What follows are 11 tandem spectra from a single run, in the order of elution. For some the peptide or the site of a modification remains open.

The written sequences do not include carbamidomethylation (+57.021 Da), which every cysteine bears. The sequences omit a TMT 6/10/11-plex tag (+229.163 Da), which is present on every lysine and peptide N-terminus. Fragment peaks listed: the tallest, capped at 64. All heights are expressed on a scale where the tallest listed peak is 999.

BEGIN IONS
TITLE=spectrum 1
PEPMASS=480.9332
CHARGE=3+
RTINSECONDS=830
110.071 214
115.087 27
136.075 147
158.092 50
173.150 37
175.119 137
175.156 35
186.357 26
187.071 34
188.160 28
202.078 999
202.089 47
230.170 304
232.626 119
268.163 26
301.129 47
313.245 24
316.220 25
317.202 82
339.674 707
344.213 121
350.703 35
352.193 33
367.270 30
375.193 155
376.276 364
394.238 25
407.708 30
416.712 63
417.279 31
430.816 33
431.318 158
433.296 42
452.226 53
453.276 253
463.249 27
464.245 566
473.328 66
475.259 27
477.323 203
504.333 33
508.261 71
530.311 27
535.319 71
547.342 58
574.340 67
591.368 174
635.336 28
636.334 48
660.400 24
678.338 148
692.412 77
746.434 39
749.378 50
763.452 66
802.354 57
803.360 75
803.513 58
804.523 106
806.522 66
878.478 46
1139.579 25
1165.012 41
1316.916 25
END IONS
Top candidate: D[-18.0106]HVDATNTK
Match confidence: good
Theoretical neutral mass: 1439.7774 Da | Share of listed intensity explained: 50% | Cleavages seen: 7 of 8 | Measured neutral mass: 1439.778 Da
Peak identities: 110.07 -> immonium H, 187.07 -> int(DA), 230.17 -> cleaved tag, 232.63 -> b2++, 339.67 -> b4++, 375.19 -> b5++, 376.28 -> y1+, 416.71 -> b6-H2O++, 464.25 -> b2+, 475.26 -> precursor-NH3+++, 477.32 -> y2+, 535.32 -> a3+, 574.34 -> y3-NH3+, 591.37 -> y3+, 678.34 -> b4+, 692.41 -> y4+, 749.38 -> b5+, 763.45 -> y5+, 878.48 -> y6+

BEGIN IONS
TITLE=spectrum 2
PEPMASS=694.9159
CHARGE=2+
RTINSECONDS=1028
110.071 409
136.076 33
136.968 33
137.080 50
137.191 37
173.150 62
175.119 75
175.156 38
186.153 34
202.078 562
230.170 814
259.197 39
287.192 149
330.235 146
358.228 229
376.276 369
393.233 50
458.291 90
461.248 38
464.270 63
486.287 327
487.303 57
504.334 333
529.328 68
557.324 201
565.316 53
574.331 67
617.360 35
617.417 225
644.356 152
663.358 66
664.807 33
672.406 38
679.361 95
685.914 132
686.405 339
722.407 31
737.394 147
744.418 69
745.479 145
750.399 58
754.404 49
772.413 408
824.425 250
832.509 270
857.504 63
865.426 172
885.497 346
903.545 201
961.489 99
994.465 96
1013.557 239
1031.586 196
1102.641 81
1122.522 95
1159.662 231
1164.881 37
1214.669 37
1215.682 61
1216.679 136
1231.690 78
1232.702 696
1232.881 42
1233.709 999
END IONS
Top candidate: GAQASQIQK
Match confidence: firm
Theoretical neutral mass: 1387.8189 Da | Share of listed intensity explained: 51% | Cleavages seen: 8 of 8 | Measured neutral mass: 1387.817 Da
Peak identities: 230.17 -> cleaved tag, 259.20 -> a1+, 287.19 -> b1+, 330.24 -> a2+, 358.23 -> b2+, 376.28 -> y1+, 458.29 -> a3+, 486.29 -> b3+, 487.30 -> y2-NH3+, 504.33 -> y2+, 529.33 -> a4+, 557.32 -> b4+, 617.42 -> y3+, 644.36 -> b5+, 685.91 -> precursor-H2O++, 686.41 -> precursor-NH3++, 744.42 -> a6+, 745.48 -> y4+, 754.40 -> b6-H2O+, 772.41 -> b6+, 832.51 -> y5+, 857.50 -> a7+, 885.50 -> b7+, 903.55 -> y6+, 1013.56 -> b8+, 1102.64 -> y8+

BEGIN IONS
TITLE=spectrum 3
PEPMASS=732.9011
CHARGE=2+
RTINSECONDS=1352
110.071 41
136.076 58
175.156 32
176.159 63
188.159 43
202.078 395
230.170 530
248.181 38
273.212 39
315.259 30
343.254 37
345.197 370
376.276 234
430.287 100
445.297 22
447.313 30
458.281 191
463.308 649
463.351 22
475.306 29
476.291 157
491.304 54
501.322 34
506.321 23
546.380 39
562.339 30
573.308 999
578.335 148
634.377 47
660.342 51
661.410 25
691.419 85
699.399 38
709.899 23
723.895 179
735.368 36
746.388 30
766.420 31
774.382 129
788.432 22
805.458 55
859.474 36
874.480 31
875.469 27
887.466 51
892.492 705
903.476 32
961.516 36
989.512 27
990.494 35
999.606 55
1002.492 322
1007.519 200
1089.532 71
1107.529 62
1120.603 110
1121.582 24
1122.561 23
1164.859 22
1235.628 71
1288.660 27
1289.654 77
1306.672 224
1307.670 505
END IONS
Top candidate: DLN[+0.9840]SNIDSK
Match confidence: firm
Theoretical neutral mass: 1463.7873 Da | Share of listed intensity explained: 68% | Cleavages seen: 8 of 8 | Measured neutral mass: 1463.788 Da
Peak identities: 230.17 -> cleaved tag, 345.20 -> b1+, 376.28 -> y1+, 430.29 -> a2+, 445.30 -> y2-H2O+, 458.28 -> b2+, 463.31 -> y2+, 573.31 -> b3+, 578.34 -> y3+, 660.34 -> b4+, 691.42 -> y4+, 723.90 -> precursor-H2O++, 746.39 -> a5+, 774.38 -> b5+, 788.43 -> y5-NH3+, 805.46 -> y5+, 859.47 -> a6+, 874.48 -> y6-H2O+, 875.47 -> y6-NH3+, 887.47 -> b6+, 892.49 -> y6+, 989.51 -> y7-H2O+, 990.49 -> y7-NH3+, 1002.49 -> b7+, 1007.52 -> y7+, 1089.53 -> b8+, 1120.60 -> y8+

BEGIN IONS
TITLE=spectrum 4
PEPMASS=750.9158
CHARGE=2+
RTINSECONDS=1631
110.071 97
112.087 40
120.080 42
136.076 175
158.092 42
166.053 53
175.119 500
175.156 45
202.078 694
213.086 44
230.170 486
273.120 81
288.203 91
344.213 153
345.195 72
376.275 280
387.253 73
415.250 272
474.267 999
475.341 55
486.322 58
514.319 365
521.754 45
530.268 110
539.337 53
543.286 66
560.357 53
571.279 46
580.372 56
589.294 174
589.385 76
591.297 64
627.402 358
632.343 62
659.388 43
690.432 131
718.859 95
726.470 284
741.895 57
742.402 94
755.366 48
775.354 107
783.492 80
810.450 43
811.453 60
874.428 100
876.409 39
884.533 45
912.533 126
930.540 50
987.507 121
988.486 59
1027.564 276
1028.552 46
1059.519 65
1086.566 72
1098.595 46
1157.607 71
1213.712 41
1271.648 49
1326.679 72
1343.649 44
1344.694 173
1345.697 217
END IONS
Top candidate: NAVLVGEN[+0.9840]ALDR
Match confidence: firm
Theoretical neutral mass: 1499.8147 Da | Share of listed intensity explained: 57% | Cleavages seen: 10 of 11 | Measured neutral mass: 1499.817 Da
Peak identities: 112.09 -> immonium R-NH3, 158.09 -> y1-NH3+, 175.12 -> y1+, 230.17 -> cleaved tag, 273.12 -> y2-NH3+, 344.21 -> b1+, 387.25 -> a2+, 415.25 -> b2+, 474.27 -> y4+, 486.32 -> a3+, 514.32 -> b3+, 571.28 -> y5-H2O+, 589.29 -> y5+, 627.40 -> b4+, 726.47 -> b5+, 742.40 -> precursor-NH3++, 775.35 -> y7+, 783.49 -> b6+, 874.43 -> y8+, 912.53 -> b7+, 987.51 -> y9+, 1027.56 -> b8+, 1098.60 -> b9+, 1157.61 -> y11+

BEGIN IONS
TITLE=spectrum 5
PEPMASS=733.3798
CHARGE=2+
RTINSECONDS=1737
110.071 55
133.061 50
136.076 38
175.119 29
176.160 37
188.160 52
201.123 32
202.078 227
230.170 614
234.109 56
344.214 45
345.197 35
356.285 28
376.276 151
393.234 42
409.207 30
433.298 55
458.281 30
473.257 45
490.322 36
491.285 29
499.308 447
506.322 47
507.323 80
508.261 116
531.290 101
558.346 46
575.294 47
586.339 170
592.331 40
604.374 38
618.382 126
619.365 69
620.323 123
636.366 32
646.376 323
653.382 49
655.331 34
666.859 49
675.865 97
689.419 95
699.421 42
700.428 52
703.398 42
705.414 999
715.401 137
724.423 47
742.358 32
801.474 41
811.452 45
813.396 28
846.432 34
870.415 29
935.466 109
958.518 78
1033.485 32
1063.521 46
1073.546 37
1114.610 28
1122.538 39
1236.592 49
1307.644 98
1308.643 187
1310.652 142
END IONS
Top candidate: NFELSDQIRD
Match confidence: fair
Measured neutral mass: 1464.745 Da
Peak identities: 230.17 -> cleaved tag, 344.21 -> b1+, 491.29 -> b2+, 531.29 -> y4+, 592.33 -> a3+, 620.32 -> b3+, 666.86 -> b9++, 715.40 -> b4-H2O+, 846.43 -> y7+, 935.47 -> b6+, 1063.52 -> b7+, 1122.54 -> y9+

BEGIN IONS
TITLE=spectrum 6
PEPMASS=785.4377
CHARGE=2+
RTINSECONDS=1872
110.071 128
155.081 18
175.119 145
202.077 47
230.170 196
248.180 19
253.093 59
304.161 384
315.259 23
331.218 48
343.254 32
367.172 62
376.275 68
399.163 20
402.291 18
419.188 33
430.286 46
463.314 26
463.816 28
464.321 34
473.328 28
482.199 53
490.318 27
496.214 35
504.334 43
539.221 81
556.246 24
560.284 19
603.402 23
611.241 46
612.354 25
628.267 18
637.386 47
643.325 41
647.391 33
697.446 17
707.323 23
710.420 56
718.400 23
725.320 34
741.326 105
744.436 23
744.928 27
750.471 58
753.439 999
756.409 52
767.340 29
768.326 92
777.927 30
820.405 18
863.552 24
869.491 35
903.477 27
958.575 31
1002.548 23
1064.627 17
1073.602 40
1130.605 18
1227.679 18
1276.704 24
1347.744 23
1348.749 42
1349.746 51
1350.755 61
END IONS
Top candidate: N[+0.9840]GSAM[+15.9949]LFVGAK
Match confidence: fair
Measured neutral mass: 1568.861 Da
Peak identities: 230.17 -> cleaved tag, 376.28 -> y1+, 430.29 -> y2-NH3+, 504.33 -> y3+, 560.28 -> b4+, 603.40 -> y4+, 643.33 -> b5-CH4SO+, 707.32 -> b5+, 750.47 -> y5+, 753.44 -> precursor-CH4SO++, 756.41 -> b6-CH4SO+, 820.41 -> b6+, 863.55 -> y6+, 903.48 -> b7-CH4SO+, 1002.55 -> b8-CH4SO+, 1130.61 -> b10-CH4SO+

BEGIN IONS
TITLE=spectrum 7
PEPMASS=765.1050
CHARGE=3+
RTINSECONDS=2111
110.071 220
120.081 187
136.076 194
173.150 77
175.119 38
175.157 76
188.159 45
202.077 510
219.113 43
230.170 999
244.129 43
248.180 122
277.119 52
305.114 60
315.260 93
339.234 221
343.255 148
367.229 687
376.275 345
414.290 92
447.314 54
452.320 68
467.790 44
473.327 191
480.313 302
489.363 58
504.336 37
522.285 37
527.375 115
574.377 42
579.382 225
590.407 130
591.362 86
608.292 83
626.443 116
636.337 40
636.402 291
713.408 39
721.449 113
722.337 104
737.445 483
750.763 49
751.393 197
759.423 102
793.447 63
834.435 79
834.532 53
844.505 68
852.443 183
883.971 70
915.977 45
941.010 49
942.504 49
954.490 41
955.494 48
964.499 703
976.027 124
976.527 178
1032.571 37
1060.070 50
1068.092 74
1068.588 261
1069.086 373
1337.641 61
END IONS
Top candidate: IAIVHNGIIENYDTIK + a sodium ion in place of a proton (+21.982 Da) (site open)
Match confidence: fair
Other possibilities: IALVHNGIIENYDTIK with a sodium ion in place of a proton (+21.982 Da); the site is not settled (speculative)
Measured neutral mass: 2292.293 Da
Peak identities (first sequence): 110.07 -> immonium H, 136.08 -> immonium Y, 230.17 -> cleaved tag, 315.26 -> a1+, 343.26 -> b1+, 376.28 -> y1+, 414.29 -> b2+, 467.79 -> b7++, 489.36 -> y2+, 527.38 -> b3+, 590.41 -> y3+, 626.44 -> b4+, 713.41 -> b11++, 759.42 -> precursor-NH3+++, 834.44 -> y12++, 852.44 -> b13++, 883.97 -> y13++, 976.03 -> y15++, 976.53 -> y15++ 13C

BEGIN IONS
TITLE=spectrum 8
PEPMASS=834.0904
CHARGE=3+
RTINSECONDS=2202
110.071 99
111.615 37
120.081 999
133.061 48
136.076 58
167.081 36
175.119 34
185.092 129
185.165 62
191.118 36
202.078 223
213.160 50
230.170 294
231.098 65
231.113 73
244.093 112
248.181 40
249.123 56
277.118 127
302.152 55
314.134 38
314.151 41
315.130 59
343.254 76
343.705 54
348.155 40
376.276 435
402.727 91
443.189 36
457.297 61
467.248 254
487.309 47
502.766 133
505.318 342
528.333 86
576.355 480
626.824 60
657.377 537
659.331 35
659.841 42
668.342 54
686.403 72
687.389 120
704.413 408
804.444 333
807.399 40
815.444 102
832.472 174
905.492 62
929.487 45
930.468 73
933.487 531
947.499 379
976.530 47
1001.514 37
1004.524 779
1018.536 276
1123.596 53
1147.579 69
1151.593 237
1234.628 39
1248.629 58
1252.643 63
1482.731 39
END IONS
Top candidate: INAEFEAFTTEAN[+0.9840]QQAEK
Match confidence: firm
Theoretical neutral mass: 2499.2535 Da | Share of listed intensity explained: 82% | Cleavages seen: 17 of 17 | Measured neutral mass: 2499.249 Da
Peak identities: 120.08 -> immonium F, 230.17 -> cleaved tag, 231.10 -> int(TE), 231.11 -> int(FT-H2O), 244.09 -> int(N[+0.9840]Q), 249.12 -> int(FT), 277.12 -> int(EF), 315.13 -> int(NAE), 343.25 -> b1+, 343.71 -> y4-H2O++, 348.16 -> int(AEF), 376.28 -> y1+, 443.19 -> int(AN[+0.9840]QQ), 457.30 -> b2+, 487.31 -> y2-H2O+, 505.32 -> y2+, 528.33 -> b3+, 576.36 -> y3+, 657.38 -> b4+, 686.40 -> y4-H2O+, 687.39 -> y4-NH3+, 704.41 -> y4+, 804.44 -> b5+, 815.44 -> y5-NH3+, 832.47 -> y5+, 905.49 -> a6+, 929.49 -> y6-H2O+, 930.47 -> y6-NH3+, 933.49 -> b6+, 947.50 -> y6+, 976.53 -> a7+, 1001.51 -> y7-NH3+, 1004.52 -> b7+, 1018.54 -> y7+, 1123.60 -> a8+, 1147.58 -> y8+, 1151.59 -> b8+, 1234.63 -> b9-H2O+, 1248.63 -> y9+, 1252.64 -> b9+, 1482.73 -> b11+

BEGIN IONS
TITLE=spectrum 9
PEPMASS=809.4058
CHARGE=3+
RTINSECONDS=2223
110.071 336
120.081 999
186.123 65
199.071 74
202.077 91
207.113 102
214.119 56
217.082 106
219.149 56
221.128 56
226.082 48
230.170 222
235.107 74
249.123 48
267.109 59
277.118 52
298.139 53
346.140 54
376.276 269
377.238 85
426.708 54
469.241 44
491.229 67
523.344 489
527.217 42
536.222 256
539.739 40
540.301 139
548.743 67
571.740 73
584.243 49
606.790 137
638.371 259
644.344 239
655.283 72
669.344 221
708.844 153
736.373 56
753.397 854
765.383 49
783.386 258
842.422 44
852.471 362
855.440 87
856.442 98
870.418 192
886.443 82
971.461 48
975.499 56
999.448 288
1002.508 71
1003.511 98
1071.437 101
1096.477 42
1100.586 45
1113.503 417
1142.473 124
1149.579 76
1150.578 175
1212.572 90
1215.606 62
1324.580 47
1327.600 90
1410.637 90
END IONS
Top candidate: FYENSENVDVFVN[+0.9840]DFK selected as M+1
Match confidence: good
Theoretical neutral mass: 2424.1891 Da | Share of listed intensity explained: 58% | Cleavages seen: 13 of 15 | Measured neutral mass: 2425.196 Da (M+1 peak)
Peak identities: 120.08 -> immonium F, 186.12 -> int(NV-CO), 199.07 -> int(SE-H2O), 214.12 -> int(NV), 217.08 -> int(SE), 230.17 -> cleaved tag, 376.28 -> y1+, 377.24 -> b1+, 523.34 -> y2+, 540.30 -> b2+, 638.37 -> y3+, 669.34 -> b3+, 736.37 -> y4-NH3+, 753.40 -> y4+, 765.38 -> b4-H2O+, 783.39 -> b4+, 842.42 -> a5+, 852.47 -> y5+, 870.42 -> b5+, 1096.48 -> b7-NH3+, 1113.50 -> b7+, 1212.57 -> b8+, 1327.60 -> b9+

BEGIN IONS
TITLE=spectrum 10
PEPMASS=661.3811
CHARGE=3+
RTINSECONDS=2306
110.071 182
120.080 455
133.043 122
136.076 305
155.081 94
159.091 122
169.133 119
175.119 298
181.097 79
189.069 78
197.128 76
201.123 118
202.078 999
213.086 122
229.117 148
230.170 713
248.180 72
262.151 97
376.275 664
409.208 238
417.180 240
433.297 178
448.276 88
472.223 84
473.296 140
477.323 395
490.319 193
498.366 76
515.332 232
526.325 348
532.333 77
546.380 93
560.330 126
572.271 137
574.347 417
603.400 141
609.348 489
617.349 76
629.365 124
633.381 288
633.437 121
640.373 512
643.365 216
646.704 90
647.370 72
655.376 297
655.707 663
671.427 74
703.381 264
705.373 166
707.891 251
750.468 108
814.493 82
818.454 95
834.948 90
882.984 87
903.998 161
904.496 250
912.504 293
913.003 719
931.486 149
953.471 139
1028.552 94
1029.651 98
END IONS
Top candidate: not identified
Measured neutral mass: 1981.121 Da

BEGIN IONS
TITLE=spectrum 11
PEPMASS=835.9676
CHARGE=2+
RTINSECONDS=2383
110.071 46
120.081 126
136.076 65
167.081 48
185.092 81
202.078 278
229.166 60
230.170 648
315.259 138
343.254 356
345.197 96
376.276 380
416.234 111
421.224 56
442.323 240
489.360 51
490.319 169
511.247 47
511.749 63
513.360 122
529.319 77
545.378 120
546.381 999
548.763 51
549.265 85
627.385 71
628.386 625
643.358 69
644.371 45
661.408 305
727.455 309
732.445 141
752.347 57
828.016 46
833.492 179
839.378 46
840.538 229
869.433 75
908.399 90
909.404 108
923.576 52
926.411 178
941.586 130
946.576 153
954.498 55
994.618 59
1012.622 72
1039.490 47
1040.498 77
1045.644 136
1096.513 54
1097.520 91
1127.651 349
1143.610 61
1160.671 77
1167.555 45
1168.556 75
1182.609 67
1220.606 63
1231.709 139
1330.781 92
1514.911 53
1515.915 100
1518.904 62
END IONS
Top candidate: DAINYFLDNK
Match confidence: tentative
Measured neutral mass: 1669.921 Da
Peak identities: 120.08 -> immonium F, 136.08 -> immonium Y, 230.17 -> cleaved tag, 345.20 -> b1+, 376.28 -> y1+, 416.23 -> b2+, 490.32 -> y2+, 529.32 -> b3+, 643.36 -> b4+

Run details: The sample was obtained from Chryseobacterium sp. P567. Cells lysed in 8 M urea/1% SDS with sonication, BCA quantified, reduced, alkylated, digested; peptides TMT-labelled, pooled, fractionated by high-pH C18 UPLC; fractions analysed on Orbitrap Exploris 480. Recorded for this sample: strain: WX1; material: cells; time: 24 h; medium: doxycycline degradation medium. The proteins were cleaved with trypsin. Mass spectrometer Orbitrap Exploris 480, fragmentation HCD.